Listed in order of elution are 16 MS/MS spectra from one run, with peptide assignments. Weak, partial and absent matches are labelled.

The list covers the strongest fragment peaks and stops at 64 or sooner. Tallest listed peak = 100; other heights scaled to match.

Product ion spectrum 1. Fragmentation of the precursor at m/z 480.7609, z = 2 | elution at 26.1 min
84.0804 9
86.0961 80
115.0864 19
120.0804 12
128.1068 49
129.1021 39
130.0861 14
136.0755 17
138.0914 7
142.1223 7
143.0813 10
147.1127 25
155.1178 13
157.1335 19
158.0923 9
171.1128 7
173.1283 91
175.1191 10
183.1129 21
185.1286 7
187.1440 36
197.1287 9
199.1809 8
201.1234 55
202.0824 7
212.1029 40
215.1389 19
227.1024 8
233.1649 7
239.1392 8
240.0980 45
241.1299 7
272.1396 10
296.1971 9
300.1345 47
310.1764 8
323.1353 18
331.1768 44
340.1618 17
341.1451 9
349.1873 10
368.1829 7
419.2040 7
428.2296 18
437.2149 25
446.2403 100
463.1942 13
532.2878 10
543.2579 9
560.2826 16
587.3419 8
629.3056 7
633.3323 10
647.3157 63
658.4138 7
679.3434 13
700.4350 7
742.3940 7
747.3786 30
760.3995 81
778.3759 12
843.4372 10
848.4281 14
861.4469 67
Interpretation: VTLSNPW[Oxidation]K, probability 75%
Fragment assignments: 84.0804 K-NH3 immonium, 86.0961 L/I immonium, 129.1021 y1-H2O, 130.0861 y1-NH3, 147.1127 y1, 173.1283 a2, 183.1129 b2-H2O, 187.1440 int. TL-CO, 197.1287 int. TL-H2O, 201.1234 b2, 202.0824 int. SN, 212.1029 int. NP, 215.1389 int. TL, 272.1396 int. PW[Oxidation]-CO, 296.1971 b3-H2O, 300.1345 int. PW[Oxidation], 331.1768 y2-H2O, 349.1873 y2, 428.2296 y3-H2O, 446.2403 y3, 543.2579 y4-NH3, 560.2826 y4, 629.3056 y5-H2O, 647.3157 y5, 742.3940 y6-H2O, 760.3995 y6, 843.4372 y7-H2O, 861.4469 y7

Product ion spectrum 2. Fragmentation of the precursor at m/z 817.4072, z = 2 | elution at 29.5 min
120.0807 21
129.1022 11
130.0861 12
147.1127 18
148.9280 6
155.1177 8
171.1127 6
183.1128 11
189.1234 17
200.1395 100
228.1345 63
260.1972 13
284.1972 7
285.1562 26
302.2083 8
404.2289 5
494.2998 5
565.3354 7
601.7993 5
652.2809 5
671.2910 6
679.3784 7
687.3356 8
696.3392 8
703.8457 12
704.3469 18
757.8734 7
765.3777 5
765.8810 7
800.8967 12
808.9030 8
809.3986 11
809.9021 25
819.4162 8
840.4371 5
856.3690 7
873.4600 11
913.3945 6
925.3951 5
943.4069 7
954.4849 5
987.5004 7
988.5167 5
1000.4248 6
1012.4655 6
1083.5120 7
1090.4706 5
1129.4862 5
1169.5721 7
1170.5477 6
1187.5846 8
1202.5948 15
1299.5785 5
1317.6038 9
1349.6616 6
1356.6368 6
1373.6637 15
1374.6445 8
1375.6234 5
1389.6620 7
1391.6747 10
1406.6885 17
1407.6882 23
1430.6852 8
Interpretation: NIGFSQNH[Carbamidomethyl]NASFLK, probability 75%
Fragment assignments: 120.0807 F immonium, 129.1022 y1-H2O, 130.0861 y1-NH3, 147.1127 y1, 171.1127 int. IG, 200.1395 a2, 228.1345 b2, 260.1972 y2, 285.1562 b3, 494.2998 y4, 565.3354 y5, 601.7993 y10 2+, 679.3784 y6, 703.8457 y12 2+, 704.3469 y12 2+ isotope, 808.9030 parent-NH3 2+, 809.3986 parent-NH3 2+ isotope, 873.4600 y7, 987.5004 y8, 1202.5948 y10, 1349.6616 y11, 1389.6620 y12-NH3, 1406.6885 y12, 1407.6882 y12 isotope

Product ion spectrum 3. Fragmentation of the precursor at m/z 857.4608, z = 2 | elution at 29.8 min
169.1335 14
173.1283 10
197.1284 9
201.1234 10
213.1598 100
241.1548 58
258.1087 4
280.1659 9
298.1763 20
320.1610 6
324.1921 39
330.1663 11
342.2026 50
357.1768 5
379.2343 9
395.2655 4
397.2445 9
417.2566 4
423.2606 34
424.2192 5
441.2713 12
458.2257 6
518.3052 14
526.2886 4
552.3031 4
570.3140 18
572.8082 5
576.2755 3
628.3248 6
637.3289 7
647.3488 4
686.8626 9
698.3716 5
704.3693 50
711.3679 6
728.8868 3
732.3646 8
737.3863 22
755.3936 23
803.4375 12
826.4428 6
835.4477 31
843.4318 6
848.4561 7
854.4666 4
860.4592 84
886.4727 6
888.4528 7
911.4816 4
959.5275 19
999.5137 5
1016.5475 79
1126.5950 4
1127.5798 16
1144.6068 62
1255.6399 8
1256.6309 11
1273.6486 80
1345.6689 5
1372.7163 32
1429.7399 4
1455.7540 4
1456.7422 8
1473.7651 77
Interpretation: [Delta:H(2)C(2)]-TITVEQGVGVGETNRK, probability 70%
Fragment assignments: 173.1283 int. TV-CO, 201.1234 int. TV, 213.1598 a2, 241.1548 b2, 258.1087 int. EQ, 324.1921 b3-H2O, 330.1663 int. TVE, 342.2026 b3, 357.1768 int. VEQ, 417.2566 y3, 423.2606 b4-H2O, 441.2713 b4, 458.2257 int. TVEQ, 518.3052 y4, 552.3031 b5-H2O, 570.3140 b5, 572.8082 y11 2+, 628.3248 y12-H2O 2+, 637.3289 y12 2+, 647.3488 y5, 686.8626 y13 2+, 698.3716 b6, 704.3693 y6, 737.3863 y14 2+, 755.3936 b7, 803.4375 y7, 843.4318 y8-NH3, 848.4561 parent-H2O 2+, 854.4666 b8, 860.4592 y8, 911.4816 b9, 959.5275 y9, 999.5137 y10-NH3, 1016.5475 y10, 1126.5950 y11-H2O, 1127.5798 y11-NH3, 1144.6068 y11, 1255.6399 y12-H2O, 1256.6309 y12-NH3, 1273.6486 y12, 1372.7163 y13, 1455.7540 y14-H2O, 1456.7422 y14-NH3, 1473.7651 y14

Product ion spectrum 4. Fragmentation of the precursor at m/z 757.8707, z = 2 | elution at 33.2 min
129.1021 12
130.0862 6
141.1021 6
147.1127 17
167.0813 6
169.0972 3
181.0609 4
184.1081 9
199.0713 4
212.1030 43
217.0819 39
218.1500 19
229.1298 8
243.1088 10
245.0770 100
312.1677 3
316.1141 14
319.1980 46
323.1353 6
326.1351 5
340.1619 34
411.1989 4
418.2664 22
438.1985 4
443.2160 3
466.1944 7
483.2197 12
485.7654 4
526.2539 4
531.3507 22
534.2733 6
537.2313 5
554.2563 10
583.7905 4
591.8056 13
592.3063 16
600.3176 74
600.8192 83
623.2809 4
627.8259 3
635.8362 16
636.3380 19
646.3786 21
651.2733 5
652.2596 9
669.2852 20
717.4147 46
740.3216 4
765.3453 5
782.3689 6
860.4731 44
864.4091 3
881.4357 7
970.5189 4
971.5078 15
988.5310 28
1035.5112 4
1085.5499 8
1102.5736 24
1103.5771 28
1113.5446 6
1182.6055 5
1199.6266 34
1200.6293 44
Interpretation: DEAPNQE[Methyl]ADIVTAK, probability 85%
Mass error: +0.5 ppm; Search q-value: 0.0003
Fragment assignments: 129.1021 y1-H2O, 130.0862 y1-NH3, 141.1021 int. AP-CO, 147.1127 y1, 169.0972 int. AP, 184.1081 int. PN-CO, 212.1030 int. PN, 217.0819 a2, 218.1500 y2, 243.1088 int. NQ, 245.0770 b2, 316.1141 b3, 319.1980 y3, 340.1619 int. PNQ, 411.1989 int. APNQ, 418.2664 y4, 443.2160 int. E[Methyl]ADI, 483.2197 int. PNQE[Methyl], 485.7654 y9-H2O 2+, 531.3507 y5, 554.2563 int. PNQE[Methyl]A, 591.8056 y11-NH3 2+, 592.3063 y11-NH3 2+ isotope, 600.3176 y11 2+, 600.8192 y11 2+ isotope, 635.8362 y12 2+, 636.3380 y12 2+ isotope, 646.3786 y6, 669.2852 int. PNQE[Methyl]AD, 717.4147 y7, 860.4731 y8, 970.5189 y9-H2O, 971.5078 y9-NH3, 988.5310 y9, 1085.5499 y10-NH3, 1102.5736 y10, 1103.5771 y10 isotope, 1182.6055 y11-NH3, 1199.6266 y11, 1200.6293 y11 isotope

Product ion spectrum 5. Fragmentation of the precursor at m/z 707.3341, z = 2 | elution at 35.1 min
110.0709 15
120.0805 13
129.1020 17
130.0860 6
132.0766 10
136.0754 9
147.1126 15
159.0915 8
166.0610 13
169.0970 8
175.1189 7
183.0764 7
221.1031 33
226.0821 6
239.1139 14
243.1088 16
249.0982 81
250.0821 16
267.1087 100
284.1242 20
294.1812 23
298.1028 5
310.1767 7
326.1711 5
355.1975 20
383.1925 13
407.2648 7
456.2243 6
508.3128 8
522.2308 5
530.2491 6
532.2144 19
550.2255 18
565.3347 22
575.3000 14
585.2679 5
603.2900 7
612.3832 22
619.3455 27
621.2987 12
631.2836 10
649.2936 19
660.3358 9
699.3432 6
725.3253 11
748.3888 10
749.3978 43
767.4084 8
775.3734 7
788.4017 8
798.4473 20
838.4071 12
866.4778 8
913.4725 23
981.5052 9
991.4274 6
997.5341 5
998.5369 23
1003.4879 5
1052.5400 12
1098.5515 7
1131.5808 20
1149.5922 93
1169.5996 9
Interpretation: unknown

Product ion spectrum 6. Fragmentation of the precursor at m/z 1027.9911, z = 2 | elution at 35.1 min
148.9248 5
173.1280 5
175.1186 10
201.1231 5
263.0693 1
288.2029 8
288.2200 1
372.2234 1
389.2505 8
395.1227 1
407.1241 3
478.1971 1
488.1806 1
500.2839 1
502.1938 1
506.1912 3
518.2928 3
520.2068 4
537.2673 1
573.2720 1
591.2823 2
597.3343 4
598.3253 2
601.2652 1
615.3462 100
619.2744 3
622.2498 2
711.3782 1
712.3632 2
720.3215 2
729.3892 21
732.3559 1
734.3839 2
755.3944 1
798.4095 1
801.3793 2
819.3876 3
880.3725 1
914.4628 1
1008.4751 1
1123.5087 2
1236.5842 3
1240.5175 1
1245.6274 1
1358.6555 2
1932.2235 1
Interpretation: TVIGSM[Oxidation]DVIDKC[Trioxidation]NPETLR, probability 90%
Mass error: +0.8 ppm; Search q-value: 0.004
Fragment assignments: 173.1280 a2, 175.1186 y1, 201.1231 b2, 263.0693 int. M[Oxidation]D, 288.2029 y2, 372.2234 y3-NH3, 389.2505 y3, 395.1227 int. DKC[Trioxidation], 407.1241 int. GSM[Oxidation]D, 500.2839 y4-H2O, 518.2928 y4, 597.3343 y5-H2O, 615.3462 y5, 711.3782 y6-H2O, 712.3632 y6-NH3, 720.3215 b7, 729.3892 y6, 755.3944 b8-CH4SO, 801.3793 b8-H2O, 819.3876 b8, 914.4628 b9-H2O, 1008.4751 y8, 1123.5087 y9, 1236.5842 y10

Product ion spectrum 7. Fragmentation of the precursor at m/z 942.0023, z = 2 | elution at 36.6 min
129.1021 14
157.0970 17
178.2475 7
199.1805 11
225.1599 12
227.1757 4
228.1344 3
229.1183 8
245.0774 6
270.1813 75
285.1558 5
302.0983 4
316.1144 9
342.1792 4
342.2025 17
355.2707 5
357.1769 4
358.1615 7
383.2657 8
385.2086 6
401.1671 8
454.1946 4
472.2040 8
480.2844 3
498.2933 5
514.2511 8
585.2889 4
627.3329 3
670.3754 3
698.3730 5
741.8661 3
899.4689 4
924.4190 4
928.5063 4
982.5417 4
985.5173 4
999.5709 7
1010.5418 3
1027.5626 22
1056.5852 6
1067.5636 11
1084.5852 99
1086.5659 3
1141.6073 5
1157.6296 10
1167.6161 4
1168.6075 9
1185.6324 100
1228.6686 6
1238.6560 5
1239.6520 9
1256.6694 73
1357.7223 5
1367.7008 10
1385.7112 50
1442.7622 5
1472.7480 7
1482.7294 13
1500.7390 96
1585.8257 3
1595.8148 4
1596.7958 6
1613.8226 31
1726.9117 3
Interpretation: GVIIDEATGKGVQGVT[Dehydrated]SNR, probability 40%; or GVIIDEATGKGVQGVTS[Dehydrated]NR, probability 40%
Positional isomers that this scan does not fully resolve.
Fragment assignments, assuming the first: 129.1021 a2, 157.0970 b2, 199.1805 int. II-CO, 227.1757 int. II, 228.1344 int. VQ, 229.1183 int. ID, 245.0774 int. DE, 270.1813 b3, 285.1558 int. GVQ, 316.1144 int. DEA, 342.1792 int. GVQG, 342.2025 int. IID, 355.2707 a4, 358.1615 int. IDE, 383.2657 b4, 480.2844 b5-H2O, 498.2933 b5, 627.3329 b6, 670.3754 a7, 698.3730 b7, 741.8661 y15-H2O 2+, 899.4689 y9, 1010.5418 y10-NH3, 1027.5626 y10, 1067.5636 y11-NH3, 1084.5852 y11, 1167.6161 y12-H2O, 1168.6075 y12-NH3, 1185.6324 y12, 1238.6560 y13-H2O, 1239.6520 y13-NH3, 1256.6694 y13, 1367.7008 y14-H2O, 1385.7112 y14, 1482.7294 y15-H2O, 1500.7390 y15, 1595.8148 y16-H2O, 1596.7958 y16-NH3, 1613.8226 y16, 1726.9117 y17

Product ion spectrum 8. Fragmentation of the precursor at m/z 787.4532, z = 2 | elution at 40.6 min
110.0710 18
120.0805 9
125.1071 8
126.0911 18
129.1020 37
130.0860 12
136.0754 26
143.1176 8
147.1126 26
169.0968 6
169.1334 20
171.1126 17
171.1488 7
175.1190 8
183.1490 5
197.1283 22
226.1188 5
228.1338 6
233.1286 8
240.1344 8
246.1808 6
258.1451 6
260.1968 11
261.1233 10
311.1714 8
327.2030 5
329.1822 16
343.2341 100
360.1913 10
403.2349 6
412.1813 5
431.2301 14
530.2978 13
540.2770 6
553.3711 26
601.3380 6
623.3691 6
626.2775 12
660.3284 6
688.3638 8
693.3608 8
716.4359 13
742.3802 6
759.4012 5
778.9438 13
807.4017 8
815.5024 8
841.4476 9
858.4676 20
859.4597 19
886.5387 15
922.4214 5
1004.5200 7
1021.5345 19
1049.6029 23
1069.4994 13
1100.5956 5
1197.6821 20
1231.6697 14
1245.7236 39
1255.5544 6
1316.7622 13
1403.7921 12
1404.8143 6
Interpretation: [Acetyl]-KSAPVYAVYPIPVK, probability 90%
Mass error: +0.2 ppm; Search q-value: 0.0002
Fragment assignments: 129.1020 y1-H2O, 130.0860 y1-NH3, 136.0754 Y immonium, 143.1176 a1, 147.1126 y1, 169.0968 int. AP, 169.1334 int. PV-CO, 171.1126 b1, 197.1283 int. PV, 233.1286 int. YP-CO, 240.1344 b2-H2O, 246.1808 y2, 258.1451 b2, 261.1233 int. YP, 311.1714 b3-H2O, 329.1822 b3, 343.2341 y3, 360.1913 int. PVY, 431.2301 int. APVY, 530.2978 int. PVYAV, 553.3711 y5, 623.3691 y11 2+, 688.3638 b6, 693.3608 int. PVYAVY, 716.4359 y6, 742.3802 b7-NH3, 759.4012 b7, 778.9438 parent-NH3 2+, 815.5024 y7, 841.4476 b8-NH3, 858.4676 b8, 886.5387 y8, 1021.5345 b9, 1049.6029 y9, 1231.6697 b11, 1245.7236 y11, 1316.7622 y12, 1403.7921 y13

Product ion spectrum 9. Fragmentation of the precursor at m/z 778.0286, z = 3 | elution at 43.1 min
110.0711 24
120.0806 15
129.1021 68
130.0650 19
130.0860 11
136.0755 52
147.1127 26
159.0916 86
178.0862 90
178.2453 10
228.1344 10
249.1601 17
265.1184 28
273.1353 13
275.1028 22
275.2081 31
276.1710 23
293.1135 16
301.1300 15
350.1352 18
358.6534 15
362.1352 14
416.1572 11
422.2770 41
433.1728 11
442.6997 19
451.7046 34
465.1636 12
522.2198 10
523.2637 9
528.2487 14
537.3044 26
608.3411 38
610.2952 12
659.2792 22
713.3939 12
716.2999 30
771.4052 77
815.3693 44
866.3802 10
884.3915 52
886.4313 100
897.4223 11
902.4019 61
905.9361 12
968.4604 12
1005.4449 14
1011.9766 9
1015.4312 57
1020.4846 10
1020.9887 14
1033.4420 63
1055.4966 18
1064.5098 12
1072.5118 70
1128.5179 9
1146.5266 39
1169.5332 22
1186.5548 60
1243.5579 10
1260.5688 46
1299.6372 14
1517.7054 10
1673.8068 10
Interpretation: [Acetyl]-YSSAAHGVSMLNWDYADFKK, probability 70%
Fragment assignments: 110.0711 H immonium, 120.0806 F immonium, 129.1021 y1-H2O, 130.0860 y1-NH3, 136.0755 Y immonium, 147.1127 y1, 159.0916 W immonium, 178.0862 a1, 228.1344 int. LN, 265.1184 a2, 273.1353 int. NW-CO, 275.1028 b2-H2O, 275.2081 y2, 276.1710 int. FK, 293.1135 b2, 301.1300 int. NW, 350.1352 int. DYA, 358.6534 b7 2+, 362.1352 b3-H2O, 416.1572 int. NWD, 422.2770 y3, 433.1728 b4-H2O, 442.6997 b9-H2O 2+, 451.7046 b9 2+, 465.1636 int. DYAD, 522.2198 b5, 528.2487 y8-NH3 2+, 537.3044 y4, 608.3411 y5, 659.2792 b6, 716.2999 b7, 771.4052 y6, 815.3693 b8, 884.3915 b9-H2O, 886.4313 y7, 897.4223 y15-NH3 2+, 902.4019 b9, 905.9361 y15 2+, 968.4604 y17-NH3 2+, 1005.4449 a10, 1011.9766 y18-NH3 2+, 1015.4312 b10-H2O, 1020.4846 y18 2+, 1020.9887 y18 2+ isotope, 1033.4420 b10, 1072.5118 y8, 1128.5179 b11-H2O, 1146.5266 b11, 1169.5332 y9-NH3, 1186.5548 y9, 1260.5688 b12, 1299.6372 y10, 1517.7054 y12, 1673.8068 y14

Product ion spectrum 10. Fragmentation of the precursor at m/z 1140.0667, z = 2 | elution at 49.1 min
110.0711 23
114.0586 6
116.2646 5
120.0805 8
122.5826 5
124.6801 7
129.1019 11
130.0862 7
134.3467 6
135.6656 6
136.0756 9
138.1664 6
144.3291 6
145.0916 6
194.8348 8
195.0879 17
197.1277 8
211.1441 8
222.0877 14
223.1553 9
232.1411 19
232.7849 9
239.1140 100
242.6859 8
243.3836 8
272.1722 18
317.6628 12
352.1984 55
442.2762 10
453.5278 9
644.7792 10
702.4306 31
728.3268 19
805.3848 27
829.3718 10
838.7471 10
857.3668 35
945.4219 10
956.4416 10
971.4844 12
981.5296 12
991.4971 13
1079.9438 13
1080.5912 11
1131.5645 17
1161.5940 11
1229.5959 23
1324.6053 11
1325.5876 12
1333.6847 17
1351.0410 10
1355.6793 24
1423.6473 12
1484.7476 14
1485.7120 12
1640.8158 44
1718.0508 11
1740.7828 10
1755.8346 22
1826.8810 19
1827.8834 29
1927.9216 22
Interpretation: THLTAN[Deamidated]GVEGSMVYDFLAVPR via the M+1 peak, probability 75%
Fragment assignments: 110.0711 H immonium, 120.0805 F immonium, 136.0756 Y immonium, 239.1140 b2, 272.1722 y2, 352.1984 b3, 442.2762 y4, 702.4306 y6

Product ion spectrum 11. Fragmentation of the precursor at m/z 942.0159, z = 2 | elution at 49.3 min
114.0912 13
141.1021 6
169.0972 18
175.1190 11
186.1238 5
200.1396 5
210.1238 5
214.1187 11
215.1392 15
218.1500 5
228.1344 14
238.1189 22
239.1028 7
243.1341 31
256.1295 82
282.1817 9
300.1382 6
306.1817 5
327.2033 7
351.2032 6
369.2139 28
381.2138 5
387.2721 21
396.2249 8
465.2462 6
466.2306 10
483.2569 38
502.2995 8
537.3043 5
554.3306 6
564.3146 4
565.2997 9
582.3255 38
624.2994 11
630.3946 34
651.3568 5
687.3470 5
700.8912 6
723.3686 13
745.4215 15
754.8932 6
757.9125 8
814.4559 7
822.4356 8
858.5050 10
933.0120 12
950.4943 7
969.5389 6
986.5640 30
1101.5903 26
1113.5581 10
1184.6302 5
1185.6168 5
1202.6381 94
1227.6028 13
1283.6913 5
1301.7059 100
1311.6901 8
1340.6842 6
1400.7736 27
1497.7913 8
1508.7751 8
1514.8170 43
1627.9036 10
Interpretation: [Acetyl]-VNINVVTDQIDKDLVR, probability 40%
Fragment assignments: 114.0912 a1, 175.1190 y1, 186.1238 int. NV-CO, 214.1187 int. NV, 228.1344 a2, 238.1189 b2-H2O, 239.1028 b2-NH3, 256.1295 b2, 327.2033 int. INV, 351.2032 b3-H2O, 369.2139 b3, 387.2721 y3, 465.2462 b4-H2O, 466.2306 b4-NH3, 483.2569 b4, 502.2995 y4, 554.3306 a5, 564.3146 b5-H2O, 565.2997 b5-NH3, 582.3255 b5, 630.3946 y5, 651.3568 y11 2+, 700.8912 y12 2+, 745.4215 y6, 757.9125 y13 2+, 814.4559 y14 2+, 858.5050 y7, 933.0120 parent-H2O 2+, 969.5389 y8-NH3, 986.5640 y8, 1101.5903 y9, 1184.6302 y10-H2O, 1185.6168 y10-NH3, 1202.6381 y10, 1283.6913 y11-H2O, 1301.7059 y11, 1400.7736 y12, 1497.7913 y13-NH3, 1514.8170 y13, 1627.9036 y14

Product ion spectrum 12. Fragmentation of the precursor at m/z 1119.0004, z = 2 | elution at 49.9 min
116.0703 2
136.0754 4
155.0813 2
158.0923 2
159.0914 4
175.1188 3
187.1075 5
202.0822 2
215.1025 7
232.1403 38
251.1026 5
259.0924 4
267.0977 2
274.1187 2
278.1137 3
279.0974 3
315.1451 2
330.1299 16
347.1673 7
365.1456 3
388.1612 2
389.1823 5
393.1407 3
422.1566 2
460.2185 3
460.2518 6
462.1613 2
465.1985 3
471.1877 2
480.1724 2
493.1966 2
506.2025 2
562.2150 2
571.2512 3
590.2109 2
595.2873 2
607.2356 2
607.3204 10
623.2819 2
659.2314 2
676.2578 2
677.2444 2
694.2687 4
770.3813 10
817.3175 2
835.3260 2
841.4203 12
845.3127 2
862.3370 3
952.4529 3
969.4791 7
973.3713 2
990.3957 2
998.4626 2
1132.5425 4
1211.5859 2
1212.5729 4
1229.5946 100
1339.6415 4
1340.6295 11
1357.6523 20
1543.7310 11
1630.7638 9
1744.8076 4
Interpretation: AE[Methyl]DYNSWQPYQAYFLDGR, probability 85%
Mass error: +0.0 ppm; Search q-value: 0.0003
Fragment assignments: 136.0754 Y immonium, 158.0923 y1-NH3, 159.0914 W immonium, 175.1188 y1, 187.1075 a2, 202.0822 int. NS, 215.1025 b2, 232.1403 y2, 251.1026 int. DY-CO, 259.0924 int. E[Methyl]D, 274.1187 int. SW, 278.1137 int. YN, 279.0974 int. DY, 315.1451 int. WQ, 330.1299 b3, 347.1673 y3, 365.1456 int. YNS, 388.1612 int. NSW, 389.1823 int. QPY, 393.1407 int. DYN, 422.1566 int. E[Methyl]DY, 460.2185 int. PYQA, 460.2518 y4, 465.1985 a4, 480.1724 int. DYNS, 493.1966 b4, 590.2109 b5-NH3, 607.2356 b5, 607.3204 y5, 623.2819 int. PYQAY, 676.2578 b6-H2O, 677.2444 b6-NH3, 694.2687 b6, 770.3813 y6, 841.4203 y7, 862.3370 b7-H2O, 952.4529 y8-NH3, 969.4791 y8, 990.3957 b8-H2O, 1132.5425 y9, 1211.5859 y10-H2O, 1212.5729 y10-NH3, 1229.5946 y10, 1339.6415 y11-H2O, 1340.6295 y11-NH3, 1357.6523 y11, 1543.7310 y12, 1630.7638 y13, 1744.8076 y14

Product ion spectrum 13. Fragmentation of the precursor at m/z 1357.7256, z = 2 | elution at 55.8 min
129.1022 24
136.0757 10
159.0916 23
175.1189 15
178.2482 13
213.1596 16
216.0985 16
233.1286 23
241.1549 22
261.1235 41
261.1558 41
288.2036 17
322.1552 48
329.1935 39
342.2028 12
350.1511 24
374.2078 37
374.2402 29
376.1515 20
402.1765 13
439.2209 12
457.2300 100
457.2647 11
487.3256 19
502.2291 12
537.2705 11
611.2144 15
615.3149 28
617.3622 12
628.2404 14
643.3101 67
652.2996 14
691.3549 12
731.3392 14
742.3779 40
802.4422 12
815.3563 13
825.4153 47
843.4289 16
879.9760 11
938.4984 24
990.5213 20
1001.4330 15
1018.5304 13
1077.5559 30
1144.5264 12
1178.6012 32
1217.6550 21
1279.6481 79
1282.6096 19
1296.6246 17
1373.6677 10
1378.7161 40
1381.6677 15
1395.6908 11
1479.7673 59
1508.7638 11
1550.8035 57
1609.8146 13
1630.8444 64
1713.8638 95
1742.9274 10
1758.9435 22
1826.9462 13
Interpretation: [Acetyl]-VVTDWVTIKPNTTPENYNILIGGK, probability 90%
Mass error: +1.5 ppm; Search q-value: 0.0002
Fragment assignments: 129.1022 y1-H2O, 136.0757 Y immonium, 159.0916 W immonium, 213.1596 a2, 216.0985 int. NT, 241.1549 b2, 261.1558 y3, 342.2028 b3, 374.2402 y4, 439.2209 b4-H2O, 457.2300 b4, 487.3256 y5, 502.2291 int. VTDW, 615.3149 a5, 643.3101 b5, 731.3392 int. PENYNI, 742.3779 b6, 825.4153 b7-H2O, 843.4289 b7, 879.9760 y16 2+, 938.4984 b8-H2O, 1217.6550 y11, 1630.8444 y15, 1758.9435 y16

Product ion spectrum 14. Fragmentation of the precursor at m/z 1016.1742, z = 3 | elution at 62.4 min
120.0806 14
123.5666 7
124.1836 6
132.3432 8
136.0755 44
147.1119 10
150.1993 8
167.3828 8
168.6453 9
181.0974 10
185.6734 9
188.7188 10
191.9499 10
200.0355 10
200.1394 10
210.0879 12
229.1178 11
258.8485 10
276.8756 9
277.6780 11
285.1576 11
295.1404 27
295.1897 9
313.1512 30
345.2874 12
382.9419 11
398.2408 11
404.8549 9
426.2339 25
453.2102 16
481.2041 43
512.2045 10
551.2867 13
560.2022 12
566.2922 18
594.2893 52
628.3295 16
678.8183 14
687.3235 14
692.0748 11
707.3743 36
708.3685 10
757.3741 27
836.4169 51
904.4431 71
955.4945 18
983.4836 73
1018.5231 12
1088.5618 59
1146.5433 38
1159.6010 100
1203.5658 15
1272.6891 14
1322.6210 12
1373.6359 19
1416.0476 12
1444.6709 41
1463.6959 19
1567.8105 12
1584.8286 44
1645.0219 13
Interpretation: DLDHIIEFYGTSAPTNIAAIFEN[Ammonia-loss]GEVVK, probability 70%
Fragment assignments: 120.0806 F immonium, 136.0755 Y immonium, 147.1119 y1, 229.1178 b2, 295.1404 int. PTN-H2O, 313.1512 int. PTN, 426.2339 int. PTNI, 453.2102 a4, 481.2041 b4, 566.2922 a5, 594.2893 b5, 628.3295 y6, 687.3235 b12-H2O 2+, 707.3743 b6, 757.3741 y7, 836.4169 b7, 904.4431 y8, 955.4945 a8, 983.4836 b8, 1088.5618 y10, 1146.5433 b9, 1159.6010 y11, 1203.5658 b10, 1272.6891 y12, 1373.6359 b12-H2O, 1444.6709 b13-H2O, 1567.8105 y15-NH3, 1584.8286 y15

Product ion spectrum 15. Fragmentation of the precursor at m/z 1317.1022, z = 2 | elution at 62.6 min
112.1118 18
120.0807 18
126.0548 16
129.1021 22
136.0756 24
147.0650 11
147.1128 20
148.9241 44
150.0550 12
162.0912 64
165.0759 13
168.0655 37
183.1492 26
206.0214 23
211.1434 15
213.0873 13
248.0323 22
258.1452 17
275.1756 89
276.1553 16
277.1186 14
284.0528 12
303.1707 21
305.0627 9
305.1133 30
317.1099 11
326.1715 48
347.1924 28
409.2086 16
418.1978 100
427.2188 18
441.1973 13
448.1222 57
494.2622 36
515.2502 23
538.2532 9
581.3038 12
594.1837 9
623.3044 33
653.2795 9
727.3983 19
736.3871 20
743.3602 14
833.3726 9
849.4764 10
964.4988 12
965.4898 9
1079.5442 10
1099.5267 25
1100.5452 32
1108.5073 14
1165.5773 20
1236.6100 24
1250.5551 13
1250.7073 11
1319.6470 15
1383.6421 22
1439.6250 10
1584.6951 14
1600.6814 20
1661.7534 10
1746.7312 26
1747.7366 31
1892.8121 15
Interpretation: [Delta:H(2)C(2)]-LYDPLDTENYM[Oxidation]ASNDLLEFAEK, probability 90%
Mass error: +0.3 ppm; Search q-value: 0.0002
Fragment assignments: 112.1118 a1, 120.0807 F immonium, 129.1021 y1-H2O, 136.0756 Y immonium, 147.1128 y1, 183.1492 int. PL-CO, 211.1434 int. PL, 213.0873 int. DP, 258.1452 y2-H2O, 275.1756 a2, 276.1553 y2, 277.1186 int. EF, 303.1707 b2, 317.1099 int. SND, 326.1715 int. DPL, 347.1924 y3, 418.1978 b3, 427.2188 int. PLDT, 441.1973 int. DPLD, 494.2622 y4, 515.2502 b4, 623.3044 y5, 736.3871 y6, 743.3602 b6, 849.4764 y7, 964.4988 y8, 1108.5073 y19 2+, 1165.5773 y10, 1236.6100 y11, 1250.5551 b10, 1319.6470 y12-CH4SO, 1383.6421 y12

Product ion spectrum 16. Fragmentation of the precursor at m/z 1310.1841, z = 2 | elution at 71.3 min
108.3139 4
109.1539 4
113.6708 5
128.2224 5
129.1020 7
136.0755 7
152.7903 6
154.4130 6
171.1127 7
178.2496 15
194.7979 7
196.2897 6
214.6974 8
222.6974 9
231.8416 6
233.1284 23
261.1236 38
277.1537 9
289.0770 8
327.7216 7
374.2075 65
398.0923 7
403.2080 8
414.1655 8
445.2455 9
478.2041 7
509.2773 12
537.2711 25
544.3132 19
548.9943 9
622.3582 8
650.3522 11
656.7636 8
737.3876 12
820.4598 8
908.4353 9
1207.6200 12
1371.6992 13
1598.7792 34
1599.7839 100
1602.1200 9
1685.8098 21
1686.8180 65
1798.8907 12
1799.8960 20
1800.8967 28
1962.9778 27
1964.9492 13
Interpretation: VALPYLYLSPMYSLVNLMFNNR via the M+1 peak, probability 90%
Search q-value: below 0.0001
Fragment assignments: 136.0755 Y immonium, 171.1127 b2, 403.2080 y3, 544.3132 b5, 820.4598 b7, 908.4353 y7, 1207.6200 y10, 1598.7792 y13, 1599.7839 y13 isotope, 1685.8098 y14, 1686.8180 y14 isotope, 1798.8907 y15, 1799.8960 y15 isotope, 1800.8967 y15 2nd isotope

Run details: The origin of the sample is Prevotella intermedia ATCC 25611 = DSM 20706. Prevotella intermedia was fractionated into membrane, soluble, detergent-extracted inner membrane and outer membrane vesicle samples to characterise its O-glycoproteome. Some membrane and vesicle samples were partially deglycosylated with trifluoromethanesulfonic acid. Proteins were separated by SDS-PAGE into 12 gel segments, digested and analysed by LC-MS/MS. Sample details: strain: ATCC 25611. Enzyme: trypsin. Recorded on Orbitrap Fusion Lumos.